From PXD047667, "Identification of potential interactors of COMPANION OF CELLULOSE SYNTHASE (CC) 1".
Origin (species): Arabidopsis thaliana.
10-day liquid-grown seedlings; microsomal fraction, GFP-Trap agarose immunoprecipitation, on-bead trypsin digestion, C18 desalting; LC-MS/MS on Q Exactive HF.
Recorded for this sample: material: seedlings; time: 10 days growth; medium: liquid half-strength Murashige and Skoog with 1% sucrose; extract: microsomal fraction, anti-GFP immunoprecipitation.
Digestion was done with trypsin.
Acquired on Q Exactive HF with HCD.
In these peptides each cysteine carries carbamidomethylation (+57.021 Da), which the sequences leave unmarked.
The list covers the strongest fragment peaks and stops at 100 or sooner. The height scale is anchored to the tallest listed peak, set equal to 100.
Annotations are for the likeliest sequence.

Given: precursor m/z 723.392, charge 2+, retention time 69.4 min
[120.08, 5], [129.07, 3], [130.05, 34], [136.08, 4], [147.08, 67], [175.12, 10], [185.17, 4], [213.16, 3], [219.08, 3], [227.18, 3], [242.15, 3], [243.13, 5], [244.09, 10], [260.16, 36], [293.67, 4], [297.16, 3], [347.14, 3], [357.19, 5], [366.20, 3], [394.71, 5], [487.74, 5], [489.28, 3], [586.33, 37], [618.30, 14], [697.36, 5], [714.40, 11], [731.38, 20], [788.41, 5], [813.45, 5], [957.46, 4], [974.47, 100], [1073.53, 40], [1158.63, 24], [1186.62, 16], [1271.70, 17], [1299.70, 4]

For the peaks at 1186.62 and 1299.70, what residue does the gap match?
The separation is 113.08, consistent with leucine or isoleucine (L/I) at residue mass 113.08.

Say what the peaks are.
mz,ion
147.08,y1 +Q
260.16,y2 +L
357.19,b3 +RAE
618.30,b6 +GGF
731.38,b7 +L
366.20,b7(2+)
788.41,b8 +G
394.71,b8(2+)
974.47,b10 +AD
487.74,b10(2+)
1073.53,b11 +V
1186.62,b12 +I
1299.70,b13 +L
129.07,y1-H2O
130.05,y1-NH3
242.15,y2-H2O
243.13,y2-NH3
957.46,b10-NH3
1158.63,a12
714.40,precursor-H2O(2+)
185.17,VI-CO internal
213.16,VI internal
227.18,IL internal
244.09,EGG internal
120.08,imm(F)

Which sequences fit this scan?
* RAEGGFLGADVILQ	firm

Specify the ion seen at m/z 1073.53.
m/z 1073.53: b11, the first 11 residues (RAEGGFLGADV), charge 1+.

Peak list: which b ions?
b3, b6, b7, b8, b10, b11, b12 and b13.

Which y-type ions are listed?
y1 and y2.